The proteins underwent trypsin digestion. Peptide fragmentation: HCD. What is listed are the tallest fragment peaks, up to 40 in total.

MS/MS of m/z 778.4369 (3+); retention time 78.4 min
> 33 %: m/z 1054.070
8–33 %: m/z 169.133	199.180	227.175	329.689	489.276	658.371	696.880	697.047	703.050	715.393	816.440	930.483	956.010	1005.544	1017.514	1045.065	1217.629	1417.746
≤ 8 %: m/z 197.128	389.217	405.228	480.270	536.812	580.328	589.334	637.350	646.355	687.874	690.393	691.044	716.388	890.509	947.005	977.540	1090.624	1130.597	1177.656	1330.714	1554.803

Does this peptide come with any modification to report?
The answer is no.

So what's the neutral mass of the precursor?
2332.289 Da, which is the difference m/z − 1.00728 multiplied by 3.

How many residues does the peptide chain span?
It has 23 residues.

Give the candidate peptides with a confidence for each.
LIPVGTVVHSISLSNTGPGVMVR
Conf.: firm, 99%

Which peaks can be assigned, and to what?
405.228 -> y3 | 658.371 -> y6 | 329.689 -> y6^2+ | 715.393 -> y7 | 816.440 -> y8 | 930.483 -> y9 | 1017.514 -> y10 | 1130.597 -> y11 | 1217.629 -> y12 | 1330.714 -> y13 | 1417.746 -> y14 | 1554.803 -> y15 | 956.010 -> y19^2+ | 1005.544 -> y20^2+ | 1054.070 -> y21^2+ | 703.050 -> y21^3+ | 227.175 -> b2 | 947.005 -> y19-H2O^2+ | 1045.065 -> y21-H2O^2+ | 199.180 -> a2 | 169.133 -> PV-CO internal | 197.128 -> PV internal